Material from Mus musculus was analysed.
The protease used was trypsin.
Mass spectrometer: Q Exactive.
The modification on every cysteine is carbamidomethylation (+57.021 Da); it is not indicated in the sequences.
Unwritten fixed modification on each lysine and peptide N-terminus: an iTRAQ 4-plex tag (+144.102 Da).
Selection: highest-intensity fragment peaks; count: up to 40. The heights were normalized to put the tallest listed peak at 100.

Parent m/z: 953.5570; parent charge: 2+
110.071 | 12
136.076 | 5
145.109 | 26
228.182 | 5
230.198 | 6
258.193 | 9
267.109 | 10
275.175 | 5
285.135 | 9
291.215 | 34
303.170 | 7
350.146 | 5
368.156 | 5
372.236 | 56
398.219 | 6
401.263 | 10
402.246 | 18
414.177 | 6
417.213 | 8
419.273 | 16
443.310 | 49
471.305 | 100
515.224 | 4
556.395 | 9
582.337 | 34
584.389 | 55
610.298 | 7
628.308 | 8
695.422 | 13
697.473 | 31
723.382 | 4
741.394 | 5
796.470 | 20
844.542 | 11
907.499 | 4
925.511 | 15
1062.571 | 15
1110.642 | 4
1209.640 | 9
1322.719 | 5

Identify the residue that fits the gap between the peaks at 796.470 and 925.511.
Here the gap is 129.041, a match for glutamate (E) with its residue mass of 129.043.

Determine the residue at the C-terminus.
K, that is, lysine.

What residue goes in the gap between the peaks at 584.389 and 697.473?
With a residue mass of 113.084, leucine or isoleucine (L/I) matches the gap of 113.084.

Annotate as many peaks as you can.
- y(1), 291.215
- y(2), 419.273
- y(3), 582.337
- y(4), 695.422
- y(5), 796.470
- y(6), 925.511
- y(7), 1062.571
- y(8), 1209.640
- y(9), 1322.719
- b(1), 258.193
- b(3), 372.236
- b(4), 471.305
- b(5), 584.389
- b(6), 697.473
- b(7), 844.542
- b(9), 1110.642
- y(2)-H2O, 401.263
- y(2)-NH3, 402.246
- y(6)-H2O, 907.499
- a(1), 230.198
- a(4), 443.310
- a(5), 556.395
- int(HE), 267.109
- int(FH), 285.135
- int(HET-H2O), 350.146
- int(HET), 368.156
- int(LFH), 398.219
- int(FHE), 414.177
- int(FHET), 515.224
- H immonium, 110.071
- Y immonium, 136.076
- cleaved tag, 145.109

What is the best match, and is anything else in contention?
IGGVILFHETLYQK
Confidence: very high, 99%
Other candidates: -

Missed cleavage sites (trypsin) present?
None were missed.

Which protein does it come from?
Fructose-bisphosphate aldolase A (Aldoa, P05064), residues 74 to 87 (not unique: other genes encoding it, 2).

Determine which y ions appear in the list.
y1, y2, y3, y4, y5, y6, y7, y8 and y9.

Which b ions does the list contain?
b1, b3, b4, b5, b6, b7 and b9.